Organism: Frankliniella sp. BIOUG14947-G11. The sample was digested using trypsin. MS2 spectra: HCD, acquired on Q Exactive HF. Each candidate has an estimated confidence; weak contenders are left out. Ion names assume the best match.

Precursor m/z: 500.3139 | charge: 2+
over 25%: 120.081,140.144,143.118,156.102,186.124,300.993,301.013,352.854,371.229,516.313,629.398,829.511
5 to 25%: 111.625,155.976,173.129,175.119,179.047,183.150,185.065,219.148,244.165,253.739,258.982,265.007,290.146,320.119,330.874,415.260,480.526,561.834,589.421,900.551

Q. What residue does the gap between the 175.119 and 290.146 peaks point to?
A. They sit 115.027 apart, and that matches aspartate (D) (residue mass 115.027).

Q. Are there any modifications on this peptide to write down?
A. Yes, it carries lactylation on K3.

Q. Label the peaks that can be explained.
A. 175.119: y1; 290.146: y2; 516.313: y4; 629.398: y5; 829.511: y6; 415.260: y6^2; 900.551: y7; 371.229: b3; 143.118: a2

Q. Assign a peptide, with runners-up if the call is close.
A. VAK[Lactyl]LLLDR, very likely, 90%